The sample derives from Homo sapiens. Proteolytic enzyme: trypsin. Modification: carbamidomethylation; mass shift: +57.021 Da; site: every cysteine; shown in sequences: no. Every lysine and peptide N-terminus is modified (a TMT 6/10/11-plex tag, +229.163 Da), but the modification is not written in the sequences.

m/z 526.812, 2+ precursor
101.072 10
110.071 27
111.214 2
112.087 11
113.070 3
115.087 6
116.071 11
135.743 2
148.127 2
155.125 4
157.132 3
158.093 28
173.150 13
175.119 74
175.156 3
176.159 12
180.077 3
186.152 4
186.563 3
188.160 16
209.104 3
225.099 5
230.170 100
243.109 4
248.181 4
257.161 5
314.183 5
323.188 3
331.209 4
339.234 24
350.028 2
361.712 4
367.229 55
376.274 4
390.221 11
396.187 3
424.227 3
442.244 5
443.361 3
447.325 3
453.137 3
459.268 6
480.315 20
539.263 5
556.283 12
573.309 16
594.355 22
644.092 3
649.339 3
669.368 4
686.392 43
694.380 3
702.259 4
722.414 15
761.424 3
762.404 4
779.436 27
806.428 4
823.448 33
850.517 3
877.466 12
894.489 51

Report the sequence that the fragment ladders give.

The neutral mass calculated from the precursor m/z 526.812 and charge 2+ is 1051.609 Da.

y series, C-terminal end first, starting from the mass of water plus a proton (19.018):
y1 175.119: +156.101 = R
y? 331.209: +156.090 = a gap that may be R, or G + V (this step gives no order)
y? 459.268: +128.059 = Q
y? 573.309: +114.041 = N
y? 686.392: +113.083 = L/I
Step from the last y ion to MH+: 366.22 = H with the terminal +229.16

b-ion series, N-terminus onward, starting at 1.007 (a proton):
b1 367.229: +366.222 = H with the terminal +229.16
b2 480.315: +113.086 = L/I
b3 594.355: +114.040 = N
b4 722.414: +128.059 = Q
b5 779.436: +57.022 = G
The last b ion falls 255.17 short of MH+ minus water, which corresponds to a gap that may be R + V (this step gives no order)

Joining the ladders at b 779.436 and y 175.119: 99.07 = V

Sequence matched: HLNQGVR (theoretical mass 1051.609 Da). Telling L from I takes more than these masses.

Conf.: fairly high
Explained peaks:
immonium Q: 101.072
immonium H: 110.071
immonium R-NH3: 112.087
y1-NH3: 158.093
y1: 175.119
tag ion: 230.170
int NQ: 243.109
y2-NH3: 257.161
y3-NH3: 314.183
y3: 331.209
a1: 339.234
b4²⁺: 361.712
b1: 367.229
b5²⁺: 390.221
y4-NH3: 442.244
y4: 459.268
b2: 480.315
y5-NH3: 556.283
y5: 573.309
b3: 594.355
y6-NH3: 669.368
y6: 686.392
b4: 722.414
b5-H2O: 761.424
b5-NH3: 762.404
b5: 779.436